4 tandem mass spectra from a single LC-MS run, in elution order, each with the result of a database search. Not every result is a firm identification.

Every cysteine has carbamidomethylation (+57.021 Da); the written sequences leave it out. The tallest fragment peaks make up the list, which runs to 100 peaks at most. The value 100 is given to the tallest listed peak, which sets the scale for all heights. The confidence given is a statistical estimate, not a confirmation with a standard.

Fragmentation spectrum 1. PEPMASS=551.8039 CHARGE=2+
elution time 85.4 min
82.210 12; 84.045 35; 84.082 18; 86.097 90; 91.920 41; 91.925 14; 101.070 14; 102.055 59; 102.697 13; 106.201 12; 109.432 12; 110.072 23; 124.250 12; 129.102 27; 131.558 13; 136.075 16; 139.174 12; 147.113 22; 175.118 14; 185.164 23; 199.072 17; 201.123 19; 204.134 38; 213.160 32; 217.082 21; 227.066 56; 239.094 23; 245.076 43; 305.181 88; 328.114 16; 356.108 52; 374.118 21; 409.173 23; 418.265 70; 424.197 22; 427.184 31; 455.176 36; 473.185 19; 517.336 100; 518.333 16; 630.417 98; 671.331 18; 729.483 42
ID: unknown

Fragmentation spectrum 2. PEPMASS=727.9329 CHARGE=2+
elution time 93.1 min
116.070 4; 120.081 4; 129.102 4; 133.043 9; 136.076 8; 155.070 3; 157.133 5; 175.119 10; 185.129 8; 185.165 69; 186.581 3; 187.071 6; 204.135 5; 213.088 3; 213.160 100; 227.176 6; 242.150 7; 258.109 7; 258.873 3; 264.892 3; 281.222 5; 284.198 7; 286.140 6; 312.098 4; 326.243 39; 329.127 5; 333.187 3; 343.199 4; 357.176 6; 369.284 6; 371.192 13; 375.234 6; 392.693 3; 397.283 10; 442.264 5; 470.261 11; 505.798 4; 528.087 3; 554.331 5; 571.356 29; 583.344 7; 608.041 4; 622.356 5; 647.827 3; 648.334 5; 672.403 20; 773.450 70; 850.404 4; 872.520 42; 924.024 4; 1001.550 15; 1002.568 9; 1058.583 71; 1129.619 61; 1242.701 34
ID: no reliable match

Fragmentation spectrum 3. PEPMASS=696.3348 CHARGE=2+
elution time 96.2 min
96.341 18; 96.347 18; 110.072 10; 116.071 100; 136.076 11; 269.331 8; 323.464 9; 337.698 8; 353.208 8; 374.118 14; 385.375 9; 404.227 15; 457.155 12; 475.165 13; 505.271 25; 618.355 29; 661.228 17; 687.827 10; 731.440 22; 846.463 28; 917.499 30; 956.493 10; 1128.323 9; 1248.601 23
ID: no confident match

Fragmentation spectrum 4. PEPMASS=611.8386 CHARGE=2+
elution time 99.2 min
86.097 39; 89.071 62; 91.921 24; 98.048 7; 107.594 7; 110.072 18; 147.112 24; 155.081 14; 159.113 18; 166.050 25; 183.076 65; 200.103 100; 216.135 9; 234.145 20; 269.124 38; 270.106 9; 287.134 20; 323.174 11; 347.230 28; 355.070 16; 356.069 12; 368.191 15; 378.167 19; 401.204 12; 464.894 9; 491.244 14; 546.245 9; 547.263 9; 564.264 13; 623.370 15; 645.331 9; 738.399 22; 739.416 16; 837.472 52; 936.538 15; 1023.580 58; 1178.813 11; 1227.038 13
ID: no confident match

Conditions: For digestion, trypsin was used. Instrument used: Q Exactive. Fragmentation used: HCD.